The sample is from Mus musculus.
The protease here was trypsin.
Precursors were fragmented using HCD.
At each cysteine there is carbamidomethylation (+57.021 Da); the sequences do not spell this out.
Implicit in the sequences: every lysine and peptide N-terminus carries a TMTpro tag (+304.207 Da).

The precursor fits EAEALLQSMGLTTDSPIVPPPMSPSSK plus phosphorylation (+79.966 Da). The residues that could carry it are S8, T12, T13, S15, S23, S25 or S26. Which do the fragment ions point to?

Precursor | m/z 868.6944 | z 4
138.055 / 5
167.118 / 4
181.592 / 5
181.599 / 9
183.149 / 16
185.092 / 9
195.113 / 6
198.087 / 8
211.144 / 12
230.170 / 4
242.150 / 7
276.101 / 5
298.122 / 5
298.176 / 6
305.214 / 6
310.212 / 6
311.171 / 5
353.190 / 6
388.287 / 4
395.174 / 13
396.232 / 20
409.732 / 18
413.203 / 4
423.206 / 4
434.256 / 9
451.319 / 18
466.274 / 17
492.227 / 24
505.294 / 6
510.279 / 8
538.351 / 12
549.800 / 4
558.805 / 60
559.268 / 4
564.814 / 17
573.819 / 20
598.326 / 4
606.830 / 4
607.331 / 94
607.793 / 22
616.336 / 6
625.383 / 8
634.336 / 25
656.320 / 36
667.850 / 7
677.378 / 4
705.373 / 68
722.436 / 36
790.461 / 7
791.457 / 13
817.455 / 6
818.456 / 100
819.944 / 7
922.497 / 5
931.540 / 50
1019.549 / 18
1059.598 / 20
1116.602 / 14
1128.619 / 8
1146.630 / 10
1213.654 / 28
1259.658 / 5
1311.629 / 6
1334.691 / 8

S23 carries the modification: EAEALLQSMGLTTDSPIVPPPMS[+79.9663]PSSK. The modification must be on S23, not on S25, to fit y3 at 625.383 and y4 at 722.436. It is S23, and not S26, that fits y2 at 538.351, y3 at 625.383 and y4 at 722.436. Take y8^2 at 607.793, y9^2 at 656.320 and y9 at 1311.629: this evidence fits S23 and not S15.

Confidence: 0.99
Peak annotations:
818.456: b5
607.331: y9-98^2
705.373: b4
558.805: y8-98^2
931.540: b6
722.436: y4
656.320: y9^2
1213.654: y9-98
634.336: b3
607.793: y8^2
396.232: y5-98^2
1059.598: b7
451.319: y1
1019.549: y7-98
183.149: int PI-28
1116.602: y8-98
791.457: y5-98
211.144: int PI
538.351: y2
1146.630: b8
434.256: b1
185.092: int SP
510.279: y7-98^2
1334.691: b10
625.383: y3
1128.619: b8-18
790.461: a5
242.150: int LQ
298.176: int SPI
195.113: int PP
505.294: b2
1311.629: y9
305.214: cleaved tag
310.212: int PIV
922.497: y6-98
1259.658: b9-18
276.101: int SMG
167.118: int PP-28
413.203: int DSPI
423.206: int PPPM
559.268: y7^2
677.378: a4